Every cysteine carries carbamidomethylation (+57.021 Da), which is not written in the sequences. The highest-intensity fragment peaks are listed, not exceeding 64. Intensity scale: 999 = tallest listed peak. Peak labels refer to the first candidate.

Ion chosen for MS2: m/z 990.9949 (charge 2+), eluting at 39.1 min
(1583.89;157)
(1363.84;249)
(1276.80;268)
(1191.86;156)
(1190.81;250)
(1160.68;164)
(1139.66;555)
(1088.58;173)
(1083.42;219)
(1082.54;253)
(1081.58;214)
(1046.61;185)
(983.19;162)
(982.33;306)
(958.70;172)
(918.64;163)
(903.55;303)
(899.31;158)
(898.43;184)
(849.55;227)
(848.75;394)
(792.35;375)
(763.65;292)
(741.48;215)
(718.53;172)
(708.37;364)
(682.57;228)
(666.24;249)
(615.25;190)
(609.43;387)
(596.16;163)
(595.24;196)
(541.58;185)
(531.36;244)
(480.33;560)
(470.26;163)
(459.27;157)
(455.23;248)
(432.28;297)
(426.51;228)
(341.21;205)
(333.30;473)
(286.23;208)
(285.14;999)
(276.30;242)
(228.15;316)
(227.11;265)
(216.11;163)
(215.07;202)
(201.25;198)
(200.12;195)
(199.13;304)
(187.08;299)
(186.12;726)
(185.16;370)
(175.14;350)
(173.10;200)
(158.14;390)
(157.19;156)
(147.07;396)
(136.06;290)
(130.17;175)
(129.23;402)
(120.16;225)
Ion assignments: 147.07: y1 +K; 276.30: y2 +E; 333.30: y3 +G; 480.33: y4 +F; 609.43: y5 +E; 708.37: y6 +V; 1082.54: y9 +FNI; 1139.66: y10 +G; 1276.80: y11 +H; 1363.84: y12 +S; 682.57: y12^2; 1583.89: y14 +GY; 792.35: y14^2; 898.43: y16^2 +VL; 186.12: b2 +NA; 285.14: b3 +V; 455.23: b5 +LG; 1046.61: b10; 1160.68: b11 +N; 129.23: y1-H2O; 158.14: a2; 982.33: parent-H2O^2; 120.16: imm. F; 136.06: imm. Y; 1083.42: y9 isotope
Peptide candidates: {"NAVLGYSHGFNIVEFGEK": "very strong"}
Modified residues: none
Error: +0.6 ppm
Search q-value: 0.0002
Measured neutral mass: 1979.975 Da
Order not shown by the fragments: N1-A2

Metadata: The sample under study is from Buchnera aphidicola str. APS (Acyrthosiphon pisum). The sample: strain: APS (symbiont of Acyrthosiphon pisum); material: Buchnera cells isolated from pea aphids; host: Acyrthosiphon pisum line LSR1, 4th instar. Digestion protease: trypsin. The instrument was Orbitrap Fusion. Fragments were measured at unit resolution, so match them within 0.5 m/z.